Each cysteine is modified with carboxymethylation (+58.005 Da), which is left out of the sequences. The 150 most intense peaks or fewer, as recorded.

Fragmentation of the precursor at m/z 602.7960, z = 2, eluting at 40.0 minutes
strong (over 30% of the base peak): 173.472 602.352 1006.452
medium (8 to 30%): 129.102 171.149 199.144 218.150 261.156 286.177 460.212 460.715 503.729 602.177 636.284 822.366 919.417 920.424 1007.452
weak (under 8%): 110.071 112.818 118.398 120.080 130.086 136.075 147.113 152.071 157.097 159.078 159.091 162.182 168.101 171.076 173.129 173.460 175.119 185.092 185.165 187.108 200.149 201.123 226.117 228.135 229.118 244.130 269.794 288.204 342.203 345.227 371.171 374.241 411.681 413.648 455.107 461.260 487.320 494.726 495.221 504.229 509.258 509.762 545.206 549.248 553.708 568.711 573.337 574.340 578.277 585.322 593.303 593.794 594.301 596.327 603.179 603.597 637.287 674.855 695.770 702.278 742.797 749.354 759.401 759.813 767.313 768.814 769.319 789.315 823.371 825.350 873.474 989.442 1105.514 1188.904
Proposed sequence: VVSPWSSEDAK, 0.99
Modified residues: none; Elemental formula: C53H81N13O19; Monoisotopic mass: 1203.5772 Da; Protein: Pyruvate dehydrogenase E1 component subunit beta (PDHB, A0A8D1B2N4); Position in protein: 175-185
Fragment matches: 129.10 [y1-H2O], 130.09 [y1-NH3], 147.11 [y1], 157.10 [internal SP-CO], 159.09 [immonium W], 171.15 [a2], 185.09 [internal SP], 187.11 [internal VS], 199.14 [b2], 200.15 [b2 isotope], 201.12 [y2-NH3], 218.15 [y2], 286.18 [b3], 371.17 [internal SPW], 411.68 [y7 2+], 460.21 [y8 2+], 460.72 [y8 2+ isotope], 494.73 [y9-H2O 2+], 503.73 [y9 2+], 504.23 [y9 2+ isotope], 549.25 [y5], 593.79 [precursor-H2O 2+], 594.30 [precursor-H2O 2+ isotope], 636.28 [y6], 637.29 [y6 isotope], 702.28 [internal PWSSED], 822.37 [y7], 823.37 [y7 isotope], 919.42 [y8], 920.42 [y8 isotope], 1006.45 [y9], 1007.45 [y9 isotope], 1105.51 [y10]

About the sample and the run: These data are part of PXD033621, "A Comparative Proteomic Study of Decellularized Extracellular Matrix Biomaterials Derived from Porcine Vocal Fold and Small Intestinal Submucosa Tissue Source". organism=Sus scrofa. Sample conditions: material: vocal fold; treatment: native (not decellularized). The enzyme used for digestion was trypsin. The instrument used was Orbitrap Fusion.